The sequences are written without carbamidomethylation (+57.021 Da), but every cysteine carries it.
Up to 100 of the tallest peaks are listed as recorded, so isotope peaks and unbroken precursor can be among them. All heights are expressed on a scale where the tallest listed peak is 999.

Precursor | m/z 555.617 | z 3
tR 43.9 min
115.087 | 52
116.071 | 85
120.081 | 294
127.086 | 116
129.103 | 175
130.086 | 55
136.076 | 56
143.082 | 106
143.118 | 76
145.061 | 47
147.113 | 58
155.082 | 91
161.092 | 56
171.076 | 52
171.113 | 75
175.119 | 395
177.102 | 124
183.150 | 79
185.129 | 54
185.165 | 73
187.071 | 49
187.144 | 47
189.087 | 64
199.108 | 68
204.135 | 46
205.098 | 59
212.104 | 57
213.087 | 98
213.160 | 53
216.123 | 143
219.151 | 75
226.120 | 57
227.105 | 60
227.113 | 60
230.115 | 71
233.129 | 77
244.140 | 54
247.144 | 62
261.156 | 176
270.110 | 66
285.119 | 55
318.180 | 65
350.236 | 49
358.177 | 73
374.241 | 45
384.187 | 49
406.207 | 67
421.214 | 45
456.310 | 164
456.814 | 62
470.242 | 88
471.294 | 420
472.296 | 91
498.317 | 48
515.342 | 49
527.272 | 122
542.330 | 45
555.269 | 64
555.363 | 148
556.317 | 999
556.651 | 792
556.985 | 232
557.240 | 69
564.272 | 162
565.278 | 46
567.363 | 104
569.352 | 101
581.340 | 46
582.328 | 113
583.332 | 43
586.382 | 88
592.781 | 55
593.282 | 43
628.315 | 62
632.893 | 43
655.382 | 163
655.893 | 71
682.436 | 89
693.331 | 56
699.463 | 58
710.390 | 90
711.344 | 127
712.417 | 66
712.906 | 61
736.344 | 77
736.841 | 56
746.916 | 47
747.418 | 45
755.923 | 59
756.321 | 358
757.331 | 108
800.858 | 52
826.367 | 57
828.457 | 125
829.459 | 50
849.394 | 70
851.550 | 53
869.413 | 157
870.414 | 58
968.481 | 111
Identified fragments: 175.119 [y1]; 406.207 [y4]; 564.272 [y6]; 711.344 [y7]; 826.367 [y8]; 145.061 [b2]; 244.140 [y2-H2O]; 693.331 [y7-H2O]; 285.119 [b4-H2O]; 384.187 [b5-H2O]; 120.081 [imm(F)]; 565.278 [y6 isotope]
Likeliest peptide: SGASVLVAGPDFGTGSSR, 90%
Intensity explained: 13%; Cleavages seen: 6 of 17; Stretches of unproven order: S1-G2, A3-P10, G13-T14, G15-S17
Likely co-fragmented peptide: STGPYSMITQQPLGGK, 3+, precursor 555.62. Ions: 147.113 [y1]; 189.087 [b2]; 204.135 [y2]; 261.156 [y3]; 374.241 [y4]; 471.294 [y5]; 828.457 [y8]

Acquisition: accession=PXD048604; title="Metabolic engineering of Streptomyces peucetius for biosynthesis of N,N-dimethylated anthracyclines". Taxonomy: Streptomyces peucetius subsp. caesius. The digest was prepared with trypsin. Tandem mass spectra were obtained on Q Exactive HF by means of HCD fragmentation.